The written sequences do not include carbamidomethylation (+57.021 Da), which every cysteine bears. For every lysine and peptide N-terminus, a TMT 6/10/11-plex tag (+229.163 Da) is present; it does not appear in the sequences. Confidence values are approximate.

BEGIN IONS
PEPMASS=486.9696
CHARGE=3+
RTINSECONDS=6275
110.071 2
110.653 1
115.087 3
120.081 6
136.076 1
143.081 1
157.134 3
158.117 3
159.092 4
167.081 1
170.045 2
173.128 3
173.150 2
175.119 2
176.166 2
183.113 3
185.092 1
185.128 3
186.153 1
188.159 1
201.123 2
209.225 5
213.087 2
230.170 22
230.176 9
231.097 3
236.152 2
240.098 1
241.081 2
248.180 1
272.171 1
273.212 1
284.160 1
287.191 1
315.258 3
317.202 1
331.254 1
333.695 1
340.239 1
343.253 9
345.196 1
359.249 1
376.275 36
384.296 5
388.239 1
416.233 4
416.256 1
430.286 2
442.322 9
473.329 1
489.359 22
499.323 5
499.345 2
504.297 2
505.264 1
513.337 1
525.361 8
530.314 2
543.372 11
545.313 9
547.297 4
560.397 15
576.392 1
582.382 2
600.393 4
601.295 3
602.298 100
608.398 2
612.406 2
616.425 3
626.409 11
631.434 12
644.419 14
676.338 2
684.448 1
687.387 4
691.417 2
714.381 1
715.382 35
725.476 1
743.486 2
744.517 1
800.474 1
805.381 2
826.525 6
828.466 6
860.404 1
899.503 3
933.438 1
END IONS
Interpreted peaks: 376.275 [y1 +K], 489.359 [y2 +L], 560.397 [y3 +A], 631.434 [y4 +A], 744.517 [y5 +L], 287.191 [b1 +G], 416.233 [b2 +E], 602.298 [b4 +AD], 715.382 [b5 +I], 828.466 [b6 +L], 899.503 [b7 +A], 359.249 [y1-NH3], 543.372 [y3-NH3], 388.239 [a2], 687.387 [a5], 800.474 [a6], 115.087 [internal AA-CO], 143.081 [internal AA], 157.134 [internal LA-CO], 185.128 [internal LA], 230.170 [whole tag]
Candidate: GEADILAALK
Estimated probability: 99%
Molecular formula: C60[13C]8H117N13[15N]2O19 | Theoretical neutral mass: 1457.8859 Da | Precursor error: +0.7 ppm | Matched intensity: 59% | Bonds covered: 8 of 9 | Neutral mass: 1457.887 Da

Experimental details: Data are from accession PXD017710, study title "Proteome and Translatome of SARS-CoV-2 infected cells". Sample organism: Homo sapiens. The sample: run type: fraction series; material: cells; fraction: 4. The protease here was trypsin. Peptides were fragmented with HCD and the spectra were recorded on Q Exactive HF.